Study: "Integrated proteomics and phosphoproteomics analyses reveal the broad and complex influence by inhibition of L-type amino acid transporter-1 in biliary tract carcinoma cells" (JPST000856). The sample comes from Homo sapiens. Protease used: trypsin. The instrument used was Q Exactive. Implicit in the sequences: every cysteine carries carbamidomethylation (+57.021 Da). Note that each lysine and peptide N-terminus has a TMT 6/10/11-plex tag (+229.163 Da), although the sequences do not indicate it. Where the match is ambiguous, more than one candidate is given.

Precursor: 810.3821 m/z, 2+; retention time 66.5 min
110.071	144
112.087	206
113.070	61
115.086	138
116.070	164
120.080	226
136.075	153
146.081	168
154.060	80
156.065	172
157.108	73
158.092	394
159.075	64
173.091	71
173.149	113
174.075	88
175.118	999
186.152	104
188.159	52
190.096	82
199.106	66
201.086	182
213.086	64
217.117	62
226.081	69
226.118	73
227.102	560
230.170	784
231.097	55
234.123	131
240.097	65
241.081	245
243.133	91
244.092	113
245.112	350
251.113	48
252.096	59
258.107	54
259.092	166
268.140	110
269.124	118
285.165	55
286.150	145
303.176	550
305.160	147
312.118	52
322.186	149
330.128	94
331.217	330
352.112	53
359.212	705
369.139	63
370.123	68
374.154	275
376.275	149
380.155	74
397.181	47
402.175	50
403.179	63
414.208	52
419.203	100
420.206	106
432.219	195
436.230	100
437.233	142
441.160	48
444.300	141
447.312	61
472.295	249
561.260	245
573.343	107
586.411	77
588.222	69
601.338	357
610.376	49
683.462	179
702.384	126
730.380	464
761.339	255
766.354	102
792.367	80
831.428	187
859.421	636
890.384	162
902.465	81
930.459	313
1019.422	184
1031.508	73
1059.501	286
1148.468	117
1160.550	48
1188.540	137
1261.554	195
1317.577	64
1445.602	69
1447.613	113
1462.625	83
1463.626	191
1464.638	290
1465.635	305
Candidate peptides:
1) ELEEEAEEEQR (near certain)
Mods: only the fixed ones
Chemical formula: C63[13C]4H107N16[15N]O29
Monoisotopic mass: 1618.7525 Da
Bond coverage: 10 of 10
Source protein: Phosducin-like protein 3 (PDCL3, Q9H2J4)
Assigned peaks: 175.118 = y1+, 303.176 = y2+, 432.219 = y3+, 561.260 = y4+, 761.339 = y6+, 890.384 = y7+, 1019.422 = y8+, 1148.468 = y9+, 1261.554 = y10+, 359.212 = b1+, 472.295 = b2+, 601.338 = b3+, 730.380 = b4+, 859.421 = b5+, 930.459 = b6+, 1059.501 = b7+, 1188.540 = b8+, 1317.577 = b9+, 157.108 = y1-H2O+, 158.092 = y1-NH3+, 285.165 = y2-H2O+, 286.150 = y2-NH3+, 414.208 = y3-H2O+, 331.217 = a1+, 444.300 = a2+, 573.343 = a3+, 702.384 = a4+, 831.428 = a5+, 902.465 = a6+, 1031.508 = a7+, 1160.550 = a8+, 173.091 = internal EA-CO, 201.086 = internal EA, 231.097 = internal EE-CO, 240.097 = internal EQ-H2O, 241.081 = internal EE-H2O, 243.133 = internal LE, 258.107 = internal EQ, 259.092 = internal EE, 312.118 = internal EEA-H2O, 330.128 = internal EEA, 112.087 = immonium R-NH3, 230.170 = intact tag